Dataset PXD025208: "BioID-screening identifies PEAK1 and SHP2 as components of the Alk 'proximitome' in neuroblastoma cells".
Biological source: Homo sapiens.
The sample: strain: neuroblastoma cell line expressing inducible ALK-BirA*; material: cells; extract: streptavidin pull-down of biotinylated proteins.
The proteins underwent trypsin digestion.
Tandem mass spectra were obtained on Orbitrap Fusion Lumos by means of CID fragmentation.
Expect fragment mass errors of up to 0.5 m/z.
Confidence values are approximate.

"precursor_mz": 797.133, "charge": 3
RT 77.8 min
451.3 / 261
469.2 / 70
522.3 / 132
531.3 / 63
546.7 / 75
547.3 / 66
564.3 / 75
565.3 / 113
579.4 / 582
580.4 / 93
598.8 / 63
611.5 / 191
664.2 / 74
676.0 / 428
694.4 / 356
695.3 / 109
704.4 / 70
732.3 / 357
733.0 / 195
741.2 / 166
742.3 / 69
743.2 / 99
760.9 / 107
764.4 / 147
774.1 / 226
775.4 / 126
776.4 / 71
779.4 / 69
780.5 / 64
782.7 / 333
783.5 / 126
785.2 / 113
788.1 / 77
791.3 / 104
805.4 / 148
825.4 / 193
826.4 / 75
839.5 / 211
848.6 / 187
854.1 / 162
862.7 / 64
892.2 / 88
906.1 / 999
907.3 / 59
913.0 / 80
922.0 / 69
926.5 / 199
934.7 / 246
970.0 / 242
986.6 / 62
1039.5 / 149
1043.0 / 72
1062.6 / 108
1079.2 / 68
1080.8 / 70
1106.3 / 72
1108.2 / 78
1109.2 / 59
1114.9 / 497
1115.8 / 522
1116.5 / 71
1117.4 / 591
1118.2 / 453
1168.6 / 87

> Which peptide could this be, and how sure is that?
[TMTpro]-LEK[TMTpro]LEELTMDGAK[TMTpro]
Estimated probability: 0.99

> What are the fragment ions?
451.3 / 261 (y1)
469.2 / 70 (unassigned)
522.3 / 132 (y2)
531.3 / 63 (unassigned)
546.7 / 75 (unassigned)
547.3 / 66 (b2)
564.3 / 75 (unassigned)
565.3 / 113 (unassigned)
579.4 / 582 (y3)
580.4 / 93 (y3 iso1)
598.8 / 63 (unassigned)
611.5 / 191 (b5^2)
664.2 / 74 (unassigned)
676.0 / 428 (b6^2)
694.4 / 356 (y4)
695.3 / 109 (y4 iso1)
704.4 / 70 (unassigned)
732.3 / 357 (b7^2)
733.0 / 195 (unassigned)
741.2 / 166 (unassigned)
742.3 / 69 (unassigned)
743.2 / 99 (unassigned)
760.9 / 107 (unassigned)
764.4 / 147 (unassigned)
774.1 / 226 (b8-H2O^2)
775.4 / 126 (unassigned)
776.4 / 71 (unassigned)
779.4 / 69 (unassigned)
780.5 / 64 (unassigned)
782.7 / 333 (b8^2)
783.5 / 126 (unassigned)
785.2 / 113 (unassigned)
788.1 / 77 (unassigned)
791.3 / 104 (precursor-H2O^3)
805.4 / 148 (unassigned)
825.4 / 193 (y5)
826.4 / 75 (y5 iso1)
839.5 / 211 (b9-H2O^2)
848.6 / 187 (b9^2)
854.1 / 162 (unassigned)
862.7 / 64 (unassigned)
892.2 / 88 (unassigned)
906.1 / 999 (b10^2)
907.3 / 59 (unassigned)
913.0 / 80 (y11-H2O^2)
922.0 / 69 (y11^2)
926.5 / 199 (y6)
934.7 / 246 (b11^2)
970.0 / 242 (b12^2)
986.6 / 62 (y12^2)
1039.5 / 149 (y7)
1043.0 / 72 (unassigned)
1062.6 / 108 (unassigned)
1079.2 / 68 (unassigned)
1080.8 / 70 (unassigned)
1106.3 / 72 (unassigned)
1108.2 / 78 (unassigned)
1109.2 / 59 (unassigned)
1114.9 / 497 (unassigned)
1115.8 / 522 (unassigned)
1116.5 / 71 (unassigned)
1117.4 / 591 (unassigned)
1118.2 / 453 (unassigned)
1168.6 / 87 (y8)

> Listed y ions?
y1, y2, y3, y4, y5, y6, y7, y8, y11 and y12.

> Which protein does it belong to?
Nucleolar protein 56 (NOP56, O00567), residues 228 to 240.